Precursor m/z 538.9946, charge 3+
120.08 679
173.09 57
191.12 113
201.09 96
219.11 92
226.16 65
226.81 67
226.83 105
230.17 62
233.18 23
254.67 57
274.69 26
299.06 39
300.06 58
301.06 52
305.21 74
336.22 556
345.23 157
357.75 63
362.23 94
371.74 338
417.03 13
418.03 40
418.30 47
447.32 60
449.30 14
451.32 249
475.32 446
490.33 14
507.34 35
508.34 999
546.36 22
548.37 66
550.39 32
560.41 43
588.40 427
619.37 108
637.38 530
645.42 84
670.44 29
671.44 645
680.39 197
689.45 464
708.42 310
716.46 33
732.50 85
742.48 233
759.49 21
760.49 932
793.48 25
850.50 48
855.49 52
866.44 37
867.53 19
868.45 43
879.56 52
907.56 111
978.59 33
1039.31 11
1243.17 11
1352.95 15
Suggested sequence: [TMTpro]-GLLTAFAEGK[TMTpro]
Confidence: almost certain
Formula: C62[13C]14H125N13[15N]4O20
Theoretical neutral mass: 1613.9638 Da
Intensity explained: 75%
Bond coverage: 9 of 9
Observed mass: 1613.962 Da
Matched peaks:
y2: 508.34
b5: 760.49
immonium F: 120.08
b4-H2O: 671.44
y3: 637.38
b4: 689.45
b2: 475.32
b3: 588.40
y4: 708.42
y1: 451.32
b5-H2O: 742.48
AF-CO internal: 191.12
b6: 907.56
y3-H2O: 619.37
AE internal: 201.09
b1: 362.23
AF internal: 219.11
a5: 732.50
intact tag: 305.21
y1^2+: 226.16
a2: 447.32
TA internal: 173.09
y2^2+: 254.67
y5: 855.49
a6: 879.56
a3: 560.41
b7: 978.59
y2-H2O: 490.33

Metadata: Digested with trypsin. Measured on Orbitrap Fusion Lumos.